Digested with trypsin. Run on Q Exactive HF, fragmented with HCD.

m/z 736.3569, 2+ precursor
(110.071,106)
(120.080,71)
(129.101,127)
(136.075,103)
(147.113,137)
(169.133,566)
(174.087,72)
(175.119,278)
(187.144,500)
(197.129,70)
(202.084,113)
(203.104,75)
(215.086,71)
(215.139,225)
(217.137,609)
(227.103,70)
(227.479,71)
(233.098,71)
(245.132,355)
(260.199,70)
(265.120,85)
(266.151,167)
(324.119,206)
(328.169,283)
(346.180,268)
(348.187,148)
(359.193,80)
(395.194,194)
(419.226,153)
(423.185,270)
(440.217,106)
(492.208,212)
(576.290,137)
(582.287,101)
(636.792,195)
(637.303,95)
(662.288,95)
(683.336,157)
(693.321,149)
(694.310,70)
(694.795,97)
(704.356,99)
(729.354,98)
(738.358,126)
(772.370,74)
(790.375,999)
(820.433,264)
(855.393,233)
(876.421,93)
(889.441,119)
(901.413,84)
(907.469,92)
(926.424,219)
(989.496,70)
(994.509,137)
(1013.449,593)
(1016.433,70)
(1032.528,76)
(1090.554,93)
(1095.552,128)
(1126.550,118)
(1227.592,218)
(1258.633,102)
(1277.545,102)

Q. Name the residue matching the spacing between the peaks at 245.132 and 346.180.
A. The spacing of 101.048 matches threonine (T), whose residue mass is 101.048.

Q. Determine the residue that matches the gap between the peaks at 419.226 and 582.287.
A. For a gap of 163.061, the match is tyrosine (Y), with residue mass 163.063.

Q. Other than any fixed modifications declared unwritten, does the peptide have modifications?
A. No, nothing to report.

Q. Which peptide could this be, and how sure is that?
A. IMTISAGDTYASNK, probability 99%

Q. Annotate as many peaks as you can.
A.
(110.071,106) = ?
(120.080,71) = ?
(129.101,127) = y1-H2O
(136.075,103) = imm Y
(147.113,137) = y1
(169.133,566) = ?
(174.087,72) = ?
(175.119,278) = ?
(187.144,500) = ?
(197.129,70) = ?
(202.084,113) = ?
(203.104,75) = ?
(215.086,71) = ?
(215.139,225) = ?
(217.137,609) = a2
(227.103,70) = ?
(227.479,71) = ?
(233.098,71) = ?
(245.132,355) = b2
(260.199,70) = ?
(265.120,85) = ?
(266.151,167) = ?
(324.119,206) = ?
(328.169,283) = b3-H2O
(346.180,268) = b3
(348.187,148) = y3
(359.193,80) = ?
(395.194,194) = ?
(419.226,153) = y4
(423.185,270) = int TYAS
(440.217,106) = ?
(492.208,212) = ?
(576.290,137) = ?
(582.287,101) = y5
(636.792,195) = ?
(637.303,95) = ?
(662.288,95) = ?
(683.336,157) = y6
(693.321,149) = ?
(694.310,70) = ?
(694.795,97) = ?
(704.356,99) = ?
(729.354,98) = ?
(738.358,126) = ?
(772.370,74) = ?
(790.375,999) = ?
(820.433,264) = ?
(855.393,233) = y8
(876.421,93) = ?
(889.441,119) = ?
(901.413,84) = ?
(907.469,92) = ?
(926.424,219) = y9
(989.496,70) = ?
(994.509,137) = ?
(1013.449,593) = y10
(1016.433,70) = ?
(1032.528,76) = ?
(1090.554,93) = ?
(1095.552,128) = ?
(1126.550,118) = y11
(1227.592,218) = y12
(1258.633,102) = ?
(1277.545,102) = ?

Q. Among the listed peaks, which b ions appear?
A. b2 and b3.

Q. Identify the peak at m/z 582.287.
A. The peak at m/z 582.287 belongs to y5, i.e. the last 5 residues (YASNK), charge 1+.

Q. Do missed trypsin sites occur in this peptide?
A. It has none.